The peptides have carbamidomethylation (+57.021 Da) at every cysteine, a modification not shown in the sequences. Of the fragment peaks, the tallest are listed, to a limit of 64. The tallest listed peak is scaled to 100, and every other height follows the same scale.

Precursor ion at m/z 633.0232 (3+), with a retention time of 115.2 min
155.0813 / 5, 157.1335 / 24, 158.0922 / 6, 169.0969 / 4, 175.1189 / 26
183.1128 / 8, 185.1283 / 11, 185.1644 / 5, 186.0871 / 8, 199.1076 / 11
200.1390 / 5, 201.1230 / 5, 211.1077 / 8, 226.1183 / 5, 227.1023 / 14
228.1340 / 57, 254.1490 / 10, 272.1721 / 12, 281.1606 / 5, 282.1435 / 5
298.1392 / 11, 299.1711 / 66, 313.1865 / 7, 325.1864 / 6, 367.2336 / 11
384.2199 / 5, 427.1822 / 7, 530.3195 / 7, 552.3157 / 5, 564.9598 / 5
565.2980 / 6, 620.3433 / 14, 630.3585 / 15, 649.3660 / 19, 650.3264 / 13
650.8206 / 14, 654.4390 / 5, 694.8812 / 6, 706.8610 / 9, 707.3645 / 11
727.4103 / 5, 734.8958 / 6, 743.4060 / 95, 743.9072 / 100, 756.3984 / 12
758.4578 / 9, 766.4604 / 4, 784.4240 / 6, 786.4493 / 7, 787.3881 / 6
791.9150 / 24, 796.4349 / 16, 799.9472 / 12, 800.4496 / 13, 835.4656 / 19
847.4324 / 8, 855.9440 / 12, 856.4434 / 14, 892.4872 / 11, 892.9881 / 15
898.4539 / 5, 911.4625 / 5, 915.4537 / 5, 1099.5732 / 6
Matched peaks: y1 at 175.1189, y2 at 272.1721, y5 at 654.4390, y8²⁺ at 530.3195, y10²⁺ at 630.3585, y11²⁺ at 694.8812, y12²⁺ at 743.4060, y13²⁺ at 799.9472, y14²⁺ at 835.4656, y15²⁺ at 892.4872, b2 at 228.1340, b3 at 299.1711, y1-NH3 at 158.0922, y6-NH3 at 766.4604, y12-NH3²⁺ at 734.8958, b2-NH3 at 211.1077, b3-H2O at 281.1606, b3-NH3 at 282.1435, b6-H2O at 620.3433, a2 at 200.1390, int. AL-CO at 157.1335, int. AL at 185.1283, int. NA at 186.0871, int. PE-CO at 199.1076, int. PE at 227.1023, int. PEA at 298.1392, int. PEAE at 427.1822, y12²⁺ M+1 at 743.9072, y13²⁺ M+1 at 800.4496, y15²⁺ M+1 at 892.9881
Best hit: INALPEAEYLEILRPR [0.99]
Formula: C86H141N23O25 | Precursor mass error: +0.5 ppm | Cleavages seen: 10 of 15 | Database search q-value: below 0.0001 | Stretches of unproven order: A7-E8, Y9-E11, I12-R14

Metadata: Species in the dataset: Alteromonas macleodii and Ruegeria pomeroyi DSS-3. The sample: strain: DSS-3; material: cells; medium: glucose + acetate. Protease used: trypsin. Measurements were performed with Orbitrap Fusion as the instrument.